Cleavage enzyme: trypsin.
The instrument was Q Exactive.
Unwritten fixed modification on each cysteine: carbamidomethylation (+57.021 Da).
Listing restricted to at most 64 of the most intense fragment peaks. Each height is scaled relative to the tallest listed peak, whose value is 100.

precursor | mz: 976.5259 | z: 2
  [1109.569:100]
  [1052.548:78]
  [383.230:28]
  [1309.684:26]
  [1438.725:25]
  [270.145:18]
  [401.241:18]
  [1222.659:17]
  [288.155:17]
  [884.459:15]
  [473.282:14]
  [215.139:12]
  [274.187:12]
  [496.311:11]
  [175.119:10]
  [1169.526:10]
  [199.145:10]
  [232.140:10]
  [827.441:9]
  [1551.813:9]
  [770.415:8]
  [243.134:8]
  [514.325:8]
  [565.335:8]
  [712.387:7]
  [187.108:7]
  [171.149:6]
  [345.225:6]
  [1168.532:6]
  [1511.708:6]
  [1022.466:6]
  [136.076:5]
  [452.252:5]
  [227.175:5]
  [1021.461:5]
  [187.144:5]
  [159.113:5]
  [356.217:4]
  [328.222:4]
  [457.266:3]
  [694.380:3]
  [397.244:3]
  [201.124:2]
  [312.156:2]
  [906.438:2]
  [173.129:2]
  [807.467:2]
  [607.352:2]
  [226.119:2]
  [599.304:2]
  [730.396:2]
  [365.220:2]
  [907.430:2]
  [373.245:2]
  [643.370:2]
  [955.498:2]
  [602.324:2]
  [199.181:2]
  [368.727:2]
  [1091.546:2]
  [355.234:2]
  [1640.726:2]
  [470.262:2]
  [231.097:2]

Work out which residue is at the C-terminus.
Arginine, R.

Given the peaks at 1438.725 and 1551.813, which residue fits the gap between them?
Taking the difference yields 113.088, in agreement with leucine or isoleucine (L/I), residue mass 113.084.

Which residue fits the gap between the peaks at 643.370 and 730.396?
They sit 87.026 apart, and that matches serine (S) (residue mass 87.032).

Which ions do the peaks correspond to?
{"y1 +R": 175.119, "y2 +G": 232.140, "y3 +L": 345.225, "y5 +GA": 473.282, "y6 +E": 602.324, "y8 +PA": 770.415, "y9 +G": 827.441, "y10 +G": 884.459, "y11 +A": 955.498, "y12 +P": 1052.548, "y13 +G": 1109.569, "y14 +L": 1222.659, "y15 +S": 1309.684, "y16 +E": 1438.725, "y17 +I": 1551.813, "b2 +SV": 187.108, "b3 +T": 288.155, "b4 +L": 401.241, "b5 +I": 514.325, "b6 +E": 643.370, "b7 +S": 730.396, "b3-H2O": 270.145, "b4-H2O": 383.230, "b5-H2O": 496.311, "b7-H2O": 712.387, "a2": 159.113, "a4": 373.245, "int. VT-CO": 173.129, "int. TL-CO": 187.144, "int. LI-CO": 199.181, "int. VT": 201.124, "int. TL": 215.139, "int. GPA": 226.119, "int. LI": 227.175, "int. IE": 243.134, "int. TLI": 328.222, "int. LIE": 356.217, "int. TLIE": 457.266}

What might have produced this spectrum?
#1 SVTLIESLGPAGGPAEGALGR (prob. 0.99)